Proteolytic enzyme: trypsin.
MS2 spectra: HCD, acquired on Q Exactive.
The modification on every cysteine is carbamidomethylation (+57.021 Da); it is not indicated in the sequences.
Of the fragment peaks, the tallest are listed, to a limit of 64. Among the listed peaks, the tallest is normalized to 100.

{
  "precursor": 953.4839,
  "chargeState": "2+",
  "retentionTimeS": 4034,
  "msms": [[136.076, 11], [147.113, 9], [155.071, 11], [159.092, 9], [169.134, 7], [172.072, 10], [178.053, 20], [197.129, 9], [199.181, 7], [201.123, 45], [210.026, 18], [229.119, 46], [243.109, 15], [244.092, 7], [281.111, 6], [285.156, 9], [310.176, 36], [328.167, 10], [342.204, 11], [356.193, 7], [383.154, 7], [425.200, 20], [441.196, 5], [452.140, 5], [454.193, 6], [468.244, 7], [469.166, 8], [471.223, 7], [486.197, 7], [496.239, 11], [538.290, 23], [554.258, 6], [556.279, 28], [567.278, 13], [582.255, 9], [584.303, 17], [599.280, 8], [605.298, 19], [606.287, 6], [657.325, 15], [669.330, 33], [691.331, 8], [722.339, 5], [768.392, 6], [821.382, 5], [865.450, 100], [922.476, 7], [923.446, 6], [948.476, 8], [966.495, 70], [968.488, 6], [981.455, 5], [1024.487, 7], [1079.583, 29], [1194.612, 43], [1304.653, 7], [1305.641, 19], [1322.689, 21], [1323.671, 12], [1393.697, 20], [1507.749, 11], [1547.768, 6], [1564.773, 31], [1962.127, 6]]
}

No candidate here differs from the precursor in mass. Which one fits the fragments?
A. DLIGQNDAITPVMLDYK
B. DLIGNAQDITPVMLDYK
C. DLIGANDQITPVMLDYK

B fits best. b and y ions matched to peaks: 13 for A, 17 for B and 15 for C.

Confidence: 99%
Labelled peaks:
136.076	imm Y
147.113	y1+
169.134	int(PV-CO)
172.072	int(GN)
197.129	int(PV)
201.123	a2+
229.119	b2+
243.109	int(GNA)
244.092	int(QD)
285.156	int(IGN)
310.176	y2+
328.167	int(PVM)
342.204	b3+
356.193	int(IGNA)
425.200	y3+
496.239	b5-NH3+
538.290	y4+
556.279	int(PVMLD)
567.278	b6-NH3+
584.303	b6+
669.330	y5+
768.392	y6+
865.450	y7+
922.476	b9-H2O+
923.446	b9-NH3+
948.476	y8-H2O+
966.495	y8+
1024.487	b10-NH3+
1079.583	y9+
1194.612	y10+
1304.653	y11-H2O+
1305.641	y11-NH3+
1322.689	y11+
1393.697	y12+
1507.749	y13+
1547.768	y14-NH3+
1564.773	y14+